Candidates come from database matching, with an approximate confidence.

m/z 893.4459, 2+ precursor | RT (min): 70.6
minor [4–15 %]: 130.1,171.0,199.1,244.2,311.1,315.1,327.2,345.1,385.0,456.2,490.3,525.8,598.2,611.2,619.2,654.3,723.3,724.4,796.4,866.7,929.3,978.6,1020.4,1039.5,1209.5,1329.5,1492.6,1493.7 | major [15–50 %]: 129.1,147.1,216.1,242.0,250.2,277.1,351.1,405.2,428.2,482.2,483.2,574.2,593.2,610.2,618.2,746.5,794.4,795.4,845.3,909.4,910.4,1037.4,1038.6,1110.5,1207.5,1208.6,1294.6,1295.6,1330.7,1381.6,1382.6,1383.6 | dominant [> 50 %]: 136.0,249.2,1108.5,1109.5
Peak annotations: 129.1 (y1-18), 147.1 (y1), 249.2 (a2), 277.1 (b2), 351.1 (y3), 405.2 (b3), 482.2 (y4), 483.2 (y4 M+1), 593.2 (y5-17), 610.2 (y5), 611.2 (y5 M+1), 723.3 (y6), 746.5 (y14-18(2+)), 794.4 (y7), 909.4 (y8), 910.4 (y8 M+1), 1020.4 (y9-17), 1037.4 (y9), 1108.5 (y10), 1109.5 (y10 M+1), 1207.5 (y11), 1208.6 (y11 M+1), 1294.6 (y12), 1381.6 (y13), 1382.6 (y13 M+1), 1492.6 (b14), 1493.7 (b14 M+1)
Sequence: YLQSSVAQDALQMGFK (high)
Mods: none
Theoretical neutral mass: 1784.8767 Da
Precursor error: +0.3 ppm
Bond coverage: 14 of 15
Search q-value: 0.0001
Neutral mass: 1784.877 Da
Order not fixed by the main ion series: Y1-L2

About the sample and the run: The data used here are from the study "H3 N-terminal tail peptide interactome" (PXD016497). Taxonomy: Xenopus laevis. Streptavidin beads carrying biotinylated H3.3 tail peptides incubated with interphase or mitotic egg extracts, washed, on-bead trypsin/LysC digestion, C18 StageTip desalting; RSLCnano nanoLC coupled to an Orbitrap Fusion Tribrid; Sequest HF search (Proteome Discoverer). Experimental condition: material: egg extract; extract: biotinylated H3.3 N-terminal tail peptide pull-down, streptavidin beads. Cleavage enzyme: trypsin. Method used for fragmentation: HCD. Expect fragment mass errors of up to 0.5 m/z.